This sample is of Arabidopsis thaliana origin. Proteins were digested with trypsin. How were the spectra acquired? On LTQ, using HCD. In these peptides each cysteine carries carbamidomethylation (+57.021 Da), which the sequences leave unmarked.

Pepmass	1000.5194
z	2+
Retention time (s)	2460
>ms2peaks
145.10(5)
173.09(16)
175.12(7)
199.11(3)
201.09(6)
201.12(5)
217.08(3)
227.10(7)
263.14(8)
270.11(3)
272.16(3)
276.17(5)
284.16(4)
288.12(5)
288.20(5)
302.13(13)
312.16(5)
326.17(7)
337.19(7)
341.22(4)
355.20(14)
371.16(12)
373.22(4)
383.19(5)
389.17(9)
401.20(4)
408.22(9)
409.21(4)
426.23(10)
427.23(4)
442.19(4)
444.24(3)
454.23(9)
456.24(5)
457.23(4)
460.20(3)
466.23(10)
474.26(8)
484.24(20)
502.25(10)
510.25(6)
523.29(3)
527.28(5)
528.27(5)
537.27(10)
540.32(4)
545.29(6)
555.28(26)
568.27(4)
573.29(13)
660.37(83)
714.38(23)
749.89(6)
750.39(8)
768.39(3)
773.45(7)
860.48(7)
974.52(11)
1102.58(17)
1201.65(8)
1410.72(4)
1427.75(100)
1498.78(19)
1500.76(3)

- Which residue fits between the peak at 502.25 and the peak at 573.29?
  The difference is 71.04, which corresponds to alanine (A), residue mass 71.04.

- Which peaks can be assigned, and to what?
  175.12 is y1 +R; 276.17 is y2 +T; 660.37 is y6; 773.45 is y7 +I; 860.48 is y8 +S; 974.52 is y9 +N; 1102.58 is y10 +Q; 1201.65 is y11 +V; 1427.75 is y13 +PE; 714.38 is y13++; 1498.78 is y14 +A; 749.89 is y14++; 173.09 is b2 +TA; 302.13 is b3 +E; 389.17 is b4 +S; 502.25 is b5 +L; 573.29 is b6 +A; 1410.72 is y13-NH3; 371.16 is b4-H2O; 484.24 is b5-H2O; 555.28 is b6-H2O; 145.10 is a2; 474.26 is a5; 545.29 is a6; 199.11 is int PE-CO; 201.09 is int AE; 201.12 is int SL; 217.08 is int ES; 227.10 is int PE; 270.11 is int AES-H2O; 272.16 is int SLA; 288.12 is int AES; 326.17 is int PEV; 401.20 is int AESL; 454.23 is int PEVQ; 568.27 is int PEVQN; 750.39 is y14++ M+1

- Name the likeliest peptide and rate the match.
  TAESLAPEVQNSIPSSLTR
Chance of being right: 0.99

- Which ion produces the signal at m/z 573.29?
  The m/z 573.29 peak is b6, meaning the first 6 residues (TAESLA), charge 1+.